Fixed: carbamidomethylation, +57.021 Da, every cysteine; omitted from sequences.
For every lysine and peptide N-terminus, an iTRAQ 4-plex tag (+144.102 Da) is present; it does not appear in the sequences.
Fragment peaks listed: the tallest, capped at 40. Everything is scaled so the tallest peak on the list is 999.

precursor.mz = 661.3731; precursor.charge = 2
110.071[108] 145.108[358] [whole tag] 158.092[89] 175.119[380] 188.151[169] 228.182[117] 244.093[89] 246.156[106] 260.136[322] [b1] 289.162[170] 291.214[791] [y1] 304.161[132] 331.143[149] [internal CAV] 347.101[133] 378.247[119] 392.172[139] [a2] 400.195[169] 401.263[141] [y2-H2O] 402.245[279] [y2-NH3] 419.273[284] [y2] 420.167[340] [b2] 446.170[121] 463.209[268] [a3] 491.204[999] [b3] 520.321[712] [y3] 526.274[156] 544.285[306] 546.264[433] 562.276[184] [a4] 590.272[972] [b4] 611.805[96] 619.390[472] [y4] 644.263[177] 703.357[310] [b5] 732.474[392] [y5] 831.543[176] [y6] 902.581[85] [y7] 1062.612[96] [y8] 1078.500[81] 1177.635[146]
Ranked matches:
  DCAVIVTQK 99%
Molecular formula: C51[13C]6H100N14[15N]2O17S; Precursor mass error: +0.1 ppm; Protein: Proteasome subunit alpha type-6 (Psma6, Q9QUM9); Residues: 46-54; Species: Mus musculus; Observed mass: 1320.732 Da; Order not shown by the fragments: none

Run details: The analysed material came from Mus musculus. Recorded for this sample: material: sperm; itraq mix: Cmtm4 knockout and wild type. The digest was prepared with trypsin. The peptides were measured on Q Exactive.